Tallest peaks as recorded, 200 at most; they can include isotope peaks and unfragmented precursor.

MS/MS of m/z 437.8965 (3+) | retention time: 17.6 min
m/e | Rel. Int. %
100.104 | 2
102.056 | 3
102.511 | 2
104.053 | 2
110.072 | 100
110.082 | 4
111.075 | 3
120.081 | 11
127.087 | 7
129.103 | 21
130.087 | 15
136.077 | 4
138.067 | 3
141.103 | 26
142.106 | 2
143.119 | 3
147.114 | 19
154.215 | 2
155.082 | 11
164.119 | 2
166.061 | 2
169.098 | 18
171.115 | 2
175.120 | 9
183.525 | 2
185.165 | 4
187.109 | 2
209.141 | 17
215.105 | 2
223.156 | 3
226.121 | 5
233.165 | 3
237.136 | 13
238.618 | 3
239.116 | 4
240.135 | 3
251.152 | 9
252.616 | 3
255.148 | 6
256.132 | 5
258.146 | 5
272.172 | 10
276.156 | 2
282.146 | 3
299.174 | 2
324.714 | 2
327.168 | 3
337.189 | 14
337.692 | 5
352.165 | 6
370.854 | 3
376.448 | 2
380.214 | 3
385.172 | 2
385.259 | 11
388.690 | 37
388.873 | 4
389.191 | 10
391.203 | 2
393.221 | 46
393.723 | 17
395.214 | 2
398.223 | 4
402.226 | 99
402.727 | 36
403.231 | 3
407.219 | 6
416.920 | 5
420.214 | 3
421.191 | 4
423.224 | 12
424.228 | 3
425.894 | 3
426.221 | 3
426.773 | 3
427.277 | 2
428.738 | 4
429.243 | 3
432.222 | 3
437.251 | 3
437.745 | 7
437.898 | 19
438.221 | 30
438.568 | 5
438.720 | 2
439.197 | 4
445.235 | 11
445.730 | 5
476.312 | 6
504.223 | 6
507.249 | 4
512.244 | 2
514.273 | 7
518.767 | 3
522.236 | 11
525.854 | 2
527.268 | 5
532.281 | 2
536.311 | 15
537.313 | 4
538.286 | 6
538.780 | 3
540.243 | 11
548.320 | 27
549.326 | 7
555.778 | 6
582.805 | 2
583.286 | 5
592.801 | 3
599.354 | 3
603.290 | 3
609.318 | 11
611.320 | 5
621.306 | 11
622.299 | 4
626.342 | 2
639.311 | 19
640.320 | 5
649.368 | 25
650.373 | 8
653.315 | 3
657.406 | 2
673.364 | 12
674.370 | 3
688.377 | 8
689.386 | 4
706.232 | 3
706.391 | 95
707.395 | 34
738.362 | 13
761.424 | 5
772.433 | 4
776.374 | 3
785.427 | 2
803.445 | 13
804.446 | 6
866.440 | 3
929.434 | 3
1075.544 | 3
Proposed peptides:
- HVDSTVHLFEK: confident, 99%
Modified residues: none
Theoretical neutral mass: 1310.6619 Da
Backbone bonds with an ion: 8 of 10
Order not shown by the fragments: H1-V2, S4-T5
Interpreted peaks: imm(H) (110.072); b7^2 (388.690); y1-H2O (129.103); y1 (147.114); p^3 (437.898); b6 (639.311); a2 (209.141); y4 (536.311); y1-NH3 (130.087); y5^2 (337.189); b2 (237.136); y5 (673.364); y3 (423.224); b5 (540.243); b5-H2O (522.236); b6-H2O (621.306); imm(F) (120.081); b8^2 (445.235); b7^2+i (389.191); b3 (352.165); y2-H2O (258.146); b10^2 (583.286); a6 (611.320); y5^2+i (337.692); b6+i (640.320); y4+i (537.313); y6 (772.433); internal HLF (398.223); y7-NH3^2 (428.738); b4-H2O (421.191); y3+i (424.228); b9^2 (518.767); p-NH3^3 (432.222); imm(E) (102.056); y5+i (674.370); y7-NH3^2+i (429.243); y9 (1075.544); imm(H)+i (111.075); b7 (776.374); y2 (276.156)

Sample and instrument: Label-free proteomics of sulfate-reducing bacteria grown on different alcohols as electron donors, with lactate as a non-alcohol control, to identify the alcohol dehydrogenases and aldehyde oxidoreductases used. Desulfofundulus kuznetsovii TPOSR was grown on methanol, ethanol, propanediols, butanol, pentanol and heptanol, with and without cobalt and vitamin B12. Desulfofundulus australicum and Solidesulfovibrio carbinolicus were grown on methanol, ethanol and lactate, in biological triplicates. Experimental condition: material: cells; genotype: wild type; treatment: electron donor: methanol; dose: 20 mM; medium: sulfate basal medium with cobalt and vitamin B12; time: mid-exponential phase. Digest: trypsin. Instrument and fragmentation method: Orbitrap Exploris 480, HCD.